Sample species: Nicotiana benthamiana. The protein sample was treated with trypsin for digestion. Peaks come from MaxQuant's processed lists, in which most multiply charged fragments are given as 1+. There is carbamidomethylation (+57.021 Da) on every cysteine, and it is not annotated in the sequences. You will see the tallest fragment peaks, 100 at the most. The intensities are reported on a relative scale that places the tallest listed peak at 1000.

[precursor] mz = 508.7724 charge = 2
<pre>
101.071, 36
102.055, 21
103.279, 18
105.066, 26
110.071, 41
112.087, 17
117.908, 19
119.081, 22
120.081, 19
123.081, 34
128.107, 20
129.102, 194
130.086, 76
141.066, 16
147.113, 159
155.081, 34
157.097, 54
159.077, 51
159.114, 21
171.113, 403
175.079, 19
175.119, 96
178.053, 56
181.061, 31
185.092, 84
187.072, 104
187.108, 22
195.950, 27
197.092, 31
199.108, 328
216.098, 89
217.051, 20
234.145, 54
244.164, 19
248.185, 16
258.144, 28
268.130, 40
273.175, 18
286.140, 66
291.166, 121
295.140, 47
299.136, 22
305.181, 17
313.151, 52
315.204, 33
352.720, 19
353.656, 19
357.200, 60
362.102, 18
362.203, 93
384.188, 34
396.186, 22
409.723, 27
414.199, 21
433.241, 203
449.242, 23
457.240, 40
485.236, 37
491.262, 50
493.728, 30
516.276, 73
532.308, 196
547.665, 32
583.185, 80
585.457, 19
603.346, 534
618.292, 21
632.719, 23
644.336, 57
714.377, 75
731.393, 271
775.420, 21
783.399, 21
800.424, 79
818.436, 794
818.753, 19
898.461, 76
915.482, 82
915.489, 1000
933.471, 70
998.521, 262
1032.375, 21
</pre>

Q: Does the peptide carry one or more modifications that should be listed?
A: The answer is no.

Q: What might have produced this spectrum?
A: TPSQAKGGALS
Confidence: secure

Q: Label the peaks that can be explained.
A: y6 = 532.308, y7 = 603.346, y9 = 818.436, y9²⁺ = 409.723, y10 = 915.489, b2 = 199.108, b3 = 286.140, b4 = 414.199, b5 = 485.236, y8-NH3 = 714.377, y8-H2O²⁺ = 357.200, y9-H2O = 800.424, y10-NH3 = 898.461, y10-H2O²⁺ = 449.242, b3-H2O = 268.130, b4-H2O = 396.186, a2 = 171.113, a3 = 258.144, a5 = 457.240, int(PS-CO) = 157.097, int(PS) = 185.092, int(SQ) = 216.098, int(PSQ-H2O) = 295.140, int(PSQ) = 313.151, int(PSQA) = 384.188, imm(Q) = 101.071